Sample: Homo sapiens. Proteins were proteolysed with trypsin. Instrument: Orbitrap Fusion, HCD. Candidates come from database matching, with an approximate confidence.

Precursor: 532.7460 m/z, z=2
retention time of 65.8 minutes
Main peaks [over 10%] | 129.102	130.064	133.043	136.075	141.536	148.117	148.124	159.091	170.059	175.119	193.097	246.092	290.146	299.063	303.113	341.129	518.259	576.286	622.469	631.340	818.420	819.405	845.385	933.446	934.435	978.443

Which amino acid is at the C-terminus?
R, that is, arginine.

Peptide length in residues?
Residue count: 9.

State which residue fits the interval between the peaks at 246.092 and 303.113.
Observed 57.021, residue mass 57.021, matched to glycine (G).

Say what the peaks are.
y1 = 175.12, y2 = 290.15, y4 = 518.26, y5 = 631.34, y7 = 819.41, y8 = 933.45, b2 = 246.09, b3 = 303.11

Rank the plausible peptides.
MNGMLLN[Deamidated]DR, 0.99

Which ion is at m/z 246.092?
mz=246.092; ion=b2; description=the first 2 residues (MN), charge 1+

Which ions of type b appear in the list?
b2 and b3.

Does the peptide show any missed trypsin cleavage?
There are none.

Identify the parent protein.
Polyadenylate-binding protein 1 (PABPC1, P11940), residues 158 to 166; it is shared, with other genes numbering 2.